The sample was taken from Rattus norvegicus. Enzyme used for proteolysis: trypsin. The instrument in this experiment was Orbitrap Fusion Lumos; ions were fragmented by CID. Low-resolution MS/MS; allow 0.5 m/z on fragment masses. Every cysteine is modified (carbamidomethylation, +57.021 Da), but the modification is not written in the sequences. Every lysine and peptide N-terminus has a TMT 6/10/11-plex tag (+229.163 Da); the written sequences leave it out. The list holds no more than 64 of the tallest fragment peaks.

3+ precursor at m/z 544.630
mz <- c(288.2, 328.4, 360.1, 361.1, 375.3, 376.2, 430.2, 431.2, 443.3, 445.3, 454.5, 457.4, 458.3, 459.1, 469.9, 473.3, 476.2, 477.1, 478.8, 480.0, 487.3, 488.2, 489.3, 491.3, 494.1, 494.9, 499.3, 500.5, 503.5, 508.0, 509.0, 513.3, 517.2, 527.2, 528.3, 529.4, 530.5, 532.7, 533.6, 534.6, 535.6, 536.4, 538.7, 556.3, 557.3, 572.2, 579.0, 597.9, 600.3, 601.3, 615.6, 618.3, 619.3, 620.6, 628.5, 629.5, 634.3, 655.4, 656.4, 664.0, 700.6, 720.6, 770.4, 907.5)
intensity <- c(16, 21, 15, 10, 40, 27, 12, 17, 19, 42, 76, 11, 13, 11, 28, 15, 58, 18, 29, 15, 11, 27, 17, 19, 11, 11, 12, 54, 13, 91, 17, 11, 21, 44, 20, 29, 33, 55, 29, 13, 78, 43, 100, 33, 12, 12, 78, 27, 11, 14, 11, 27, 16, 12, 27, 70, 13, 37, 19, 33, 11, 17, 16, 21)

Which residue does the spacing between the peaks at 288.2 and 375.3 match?
The interval measures 87.1 and matches serine (S), residue mass 87.0.

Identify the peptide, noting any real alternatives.
  NLVVDDEAATSLR (prob. 99%)

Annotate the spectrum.
508.0 → b7(2+)
579.0 → b9(2+)
629.5 → b10(2+)
476.2 → y4
375.3 → y3
655.4 → b4
556.3 → b3
664.0 → b11-H2O(2+)
618.3 → y6
443.3 → b6(2+)
656.4 → b4 isotope
477.1 → y4 isotope
288.2 → y2
770.4 → b5
458.3 → y4-H2O
557.3 → b3 isotope
457.4 → b2

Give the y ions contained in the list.
y2, y3, y4 and y6.

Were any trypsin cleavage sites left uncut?
No site was missed.